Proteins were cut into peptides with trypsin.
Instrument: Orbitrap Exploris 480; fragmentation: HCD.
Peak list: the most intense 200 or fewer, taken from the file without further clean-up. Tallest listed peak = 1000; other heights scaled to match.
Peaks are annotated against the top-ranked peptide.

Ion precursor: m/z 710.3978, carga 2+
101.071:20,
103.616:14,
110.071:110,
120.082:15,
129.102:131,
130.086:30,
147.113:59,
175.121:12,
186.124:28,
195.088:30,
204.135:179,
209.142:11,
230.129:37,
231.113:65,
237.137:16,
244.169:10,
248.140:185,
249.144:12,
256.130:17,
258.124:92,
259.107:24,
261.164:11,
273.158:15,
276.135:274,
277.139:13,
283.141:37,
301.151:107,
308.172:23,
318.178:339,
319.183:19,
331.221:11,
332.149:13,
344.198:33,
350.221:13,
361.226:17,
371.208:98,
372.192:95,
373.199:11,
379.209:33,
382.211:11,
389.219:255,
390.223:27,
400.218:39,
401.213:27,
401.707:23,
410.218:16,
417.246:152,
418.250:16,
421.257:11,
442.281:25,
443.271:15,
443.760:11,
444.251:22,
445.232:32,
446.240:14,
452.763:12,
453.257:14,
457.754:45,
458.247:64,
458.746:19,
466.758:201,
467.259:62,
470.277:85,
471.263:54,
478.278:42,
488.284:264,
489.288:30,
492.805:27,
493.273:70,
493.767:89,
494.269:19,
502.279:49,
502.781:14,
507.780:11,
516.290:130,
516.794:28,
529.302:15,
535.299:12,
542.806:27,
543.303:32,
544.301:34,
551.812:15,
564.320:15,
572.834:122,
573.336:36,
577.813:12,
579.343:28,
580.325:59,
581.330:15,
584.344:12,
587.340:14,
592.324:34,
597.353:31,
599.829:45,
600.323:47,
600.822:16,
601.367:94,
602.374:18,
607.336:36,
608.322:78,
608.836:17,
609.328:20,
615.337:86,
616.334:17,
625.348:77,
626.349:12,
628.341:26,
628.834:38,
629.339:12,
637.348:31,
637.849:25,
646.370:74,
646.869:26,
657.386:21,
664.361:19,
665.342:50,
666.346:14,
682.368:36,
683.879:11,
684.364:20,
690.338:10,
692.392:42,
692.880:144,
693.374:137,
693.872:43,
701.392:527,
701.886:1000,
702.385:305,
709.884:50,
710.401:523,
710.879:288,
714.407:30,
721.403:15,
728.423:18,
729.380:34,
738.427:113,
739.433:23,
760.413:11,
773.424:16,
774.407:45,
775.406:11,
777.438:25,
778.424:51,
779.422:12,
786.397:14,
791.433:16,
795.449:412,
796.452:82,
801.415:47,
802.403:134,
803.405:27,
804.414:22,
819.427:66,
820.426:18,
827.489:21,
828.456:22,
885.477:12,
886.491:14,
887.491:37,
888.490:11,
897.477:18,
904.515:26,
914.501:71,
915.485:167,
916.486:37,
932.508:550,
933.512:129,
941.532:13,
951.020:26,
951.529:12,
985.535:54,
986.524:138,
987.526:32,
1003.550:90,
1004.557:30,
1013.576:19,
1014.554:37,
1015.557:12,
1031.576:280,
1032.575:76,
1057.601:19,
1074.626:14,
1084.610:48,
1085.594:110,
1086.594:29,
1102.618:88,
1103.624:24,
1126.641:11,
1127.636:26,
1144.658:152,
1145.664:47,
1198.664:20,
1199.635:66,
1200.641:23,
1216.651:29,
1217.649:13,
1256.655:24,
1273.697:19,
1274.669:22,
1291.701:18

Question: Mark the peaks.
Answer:
147.113	y1
204.135	y2
318.178	y3
417.246	y4
601.367	y6
738.427	y7
795.449	y8
1031.576	y10
516.290	y10^2
1144.658	y11
572.834	y11^2
646.370	y12^2
276.135	b2
389.219	b3
488.284	b4
625.348	b5
682.368	b6
819.427	b7
410.218	b7^2
932.508	b8
466.758	b8^2
1003.550	b9
502.279	b9^2
1102.618	b10
551.812	b10^2
1216.651	b11
608.836	b11^2
637.348	b12^2
129.102	y1-H2O
130.086	y1-NH3
186.124	y2-H2O
301.151	y3-NH3
400.218	y4-NH3
584.344	y6-NH3
721.403	y7-NH3
778.424	y8-NH3
1014.554	y10-NH3
507.780	y10-NH3^2
1127.636	y11-NH3
564.320	y11-NH3^2
258.124	b2-H2O
259.107	b2-NH3
371.208	b3-H2O
372.192	b3-NH3
470.277	b4-H2O
471.263	b4-NH3
607.336	b5-H2O
608.322	b5-NH3
664.361	b6-H2O
665.342	b6-NH3
801.415	b7-H2O
802.403	b7-NH3
401.213	b7-H2O^2
401.707	b7-NH3^2
914.501	b8-H2O
915.485	b8-NH3
457.754	b8-H2O^2
458.247	b8-NH3^2
985.535	b9-H2O
986.524	b9-NH3
493.273	b9-H2O^2
493.767	b9-NH3^2
1084.610	b10-H2O
1085.594	b10-NH3
542.806	b10-H2O^2
543.303	b10-NH3^2
1199.635	b11-NH3
599.829	b11-H2O^2
600.323	b11-NH3^2
1256.655	b12-NH3
628.341	b12-H2O^2
628.834	b12-NH3^2
101.071	a1
248.140	a2
361.226	a3
597.353	a5
791.433	a7
904.515	a8
1074.626	a10
701.392	p-H2O^2
701.886	p-NH3^2
710.401	p^2
195.088	int(HG)
209.142	int(VH-CO)
237.137	int(VH)
308.172	int(GHI)
332.149	int(HGH)
350.221	int(IVH)
379.209	int(GHIA)
421.257	int(HIAV)
445.232	int(HGHI)
110.071	H immonium
120.082	F immonium
249.144	a2 13C
277.139	b2 13C
319.183	y3 13C
373.199	b3-NH3 13C
390.223	b3 13C
418.250	y4 13C
458.746	b8-NH3^2 13C
467.259	b8^2 13C
489.288	b4 13C
494.269	b9-NH3^2 13C
502.781	b9^2 13C
516.794	y10^2 13C
573.336	y11^2 13C
600.822	b11-NH3^2 13C
602.374	y6 13C
609.328	b5-NH3 13C
626.349	b5 13C
629.339	b12-NH3^2 13C
637.849	b12^2 13C
646.869	y12^2 13C
666.346	b6-NH3 13C
702.385	p-NH3^2 13C
739.433	y7 13C
779.422	y8-NH3 13C
796.452	y8 13C
803.405	b7-NH3 13C
804.414	b7-NH3 13C2
820.426	b7 13C
916.486	b8-NH3 13C
933.512	b8 13C
987.526	b9-NH3 13C
1004.557	b9 13C
1015.557	y10-NH3 13C
1032.575	y10 13C
1086.594	b10-NH3 13C
1103.624	b10 13C
1145.664	y11 13C
1200.641	b11-NH3 13C
1217.649	b11 13C

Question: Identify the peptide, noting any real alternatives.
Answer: {"QFIVHGHIAVNGK": "almost certain, 99%"}

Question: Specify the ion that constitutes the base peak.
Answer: It is p-NH3^2 at m/z 701.886: the whole peptide after loss of ammonia.

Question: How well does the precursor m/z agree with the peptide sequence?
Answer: The calculated m/z is 710.3964, so the error is +2.0 ppm.

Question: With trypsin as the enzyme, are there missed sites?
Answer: It has none.